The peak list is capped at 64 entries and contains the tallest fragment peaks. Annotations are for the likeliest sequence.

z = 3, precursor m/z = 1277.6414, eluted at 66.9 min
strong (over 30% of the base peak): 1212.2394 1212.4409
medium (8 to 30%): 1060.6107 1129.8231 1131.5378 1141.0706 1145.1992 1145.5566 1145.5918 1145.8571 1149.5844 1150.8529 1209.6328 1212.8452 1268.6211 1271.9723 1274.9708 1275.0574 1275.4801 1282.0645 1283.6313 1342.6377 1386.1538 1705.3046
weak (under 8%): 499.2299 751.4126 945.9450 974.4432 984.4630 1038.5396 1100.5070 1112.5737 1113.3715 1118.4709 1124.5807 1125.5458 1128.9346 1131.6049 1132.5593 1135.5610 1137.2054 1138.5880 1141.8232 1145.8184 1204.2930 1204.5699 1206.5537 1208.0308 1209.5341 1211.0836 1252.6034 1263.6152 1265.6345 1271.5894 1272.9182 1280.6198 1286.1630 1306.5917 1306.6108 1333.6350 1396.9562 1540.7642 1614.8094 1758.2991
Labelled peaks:
751.4126,y6
1060.6107,y9
1211.0836,b23-H2O^2
1263.6152,b24^2
1271.9723,parent-NH3^3
1333.6350,b26-H2O^2
1342.6377,b26^2
1386.1538,b27^2
1540.7642,b30^2
Call: TLQNTPQHDWASSESLSALVVSSSSASPLVFSQITR, weak, 60%

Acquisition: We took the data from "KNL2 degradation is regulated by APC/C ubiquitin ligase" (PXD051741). Taxon: Arabidopsis thaliana. GS-tagged KNL2 was affinity-purified on IgG magnetic beads from PSB-D cell extracts, separated by SDS-PAGE, and the gel lanes were sliced and digested in-gel with trypsin. Peptides were run on a C18 nanoLC coupled to a maXis plus UHR-QTOF with DDA and CID. Experimental condition: extract: IgG bead affinity purification, in-gel tryptic digest. Cleaved with trypsin. Instrument used: maXis.